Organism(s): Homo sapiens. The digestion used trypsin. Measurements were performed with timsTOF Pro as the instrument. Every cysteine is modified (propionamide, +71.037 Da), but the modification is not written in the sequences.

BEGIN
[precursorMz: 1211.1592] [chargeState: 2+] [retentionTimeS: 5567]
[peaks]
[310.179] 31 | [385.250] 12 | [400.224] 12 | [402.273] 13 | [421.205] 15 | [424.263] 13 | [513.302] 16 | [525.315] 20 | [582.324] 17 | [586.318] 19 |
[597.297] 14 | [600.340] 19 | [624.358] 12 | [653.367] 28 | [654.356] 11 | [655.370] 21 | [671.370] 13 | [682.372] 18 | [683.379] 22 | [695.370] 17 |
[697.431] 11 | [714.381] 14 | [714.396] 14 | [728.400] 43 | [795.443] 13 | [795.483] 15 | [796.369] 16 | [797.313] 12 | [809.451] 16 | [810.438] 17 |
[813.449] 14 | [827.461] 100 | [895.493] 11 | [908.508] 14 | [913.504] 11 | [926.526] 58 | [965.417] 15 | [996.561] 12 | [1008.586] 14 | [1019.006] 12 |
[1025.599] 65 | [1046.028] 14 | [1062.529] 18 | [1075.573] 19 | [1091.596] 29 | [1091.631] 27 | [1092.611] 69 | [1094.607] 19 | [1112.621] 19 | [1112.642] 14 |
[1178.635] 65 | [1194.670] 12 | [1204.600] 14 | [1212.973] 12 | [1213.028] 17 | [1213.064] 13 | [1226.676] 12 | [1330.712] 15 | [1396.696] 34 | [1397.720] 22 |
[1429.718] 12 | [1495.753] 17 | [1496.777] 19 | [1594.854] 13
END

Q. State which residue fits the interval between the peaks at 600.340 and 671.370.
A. A gap of 71.030 fits alanine (A), residue mass 71.037.

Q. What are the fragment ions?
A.
mz,ion
827.461,b9
1025.599,b11
1178.635,y11
926.526,b10
728.400,b8
1396.696,y13
310.179,y2
1091.596,y10
653.367,b7-H2O
1075.573,y21++
1112.621,b12
600.340,b6
1094.607,b12-H2O
682.372,y6
582.324,b6-H2O
1495.753,y14
810.438,b9-NH3
809.451,b9-H2O
513.302,b5
1330.712,b14
908.508,b10-H2O
1008.586,b11-NH3
1594.854,y15
671.370,b7
385.250,b4
654.356,b7-NH3

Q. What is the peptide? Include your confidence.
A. ISALQSAGVVVSMSPAQLGTTIYK
Probability correct: 99%

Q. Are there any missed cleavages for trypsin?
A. Count: 0.

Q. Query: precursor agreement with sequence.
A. That is an error of +2.2 ppm, since the calculated m/z is 1211.1565.

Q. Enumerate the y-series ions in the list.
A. y2, y6, y10, y11, y13, y14, y15 and y21.

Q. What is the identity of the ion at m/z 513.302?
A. What appears at m/z 513.302 is b5, namely the first 5 residues (ISALQ), charge 1+.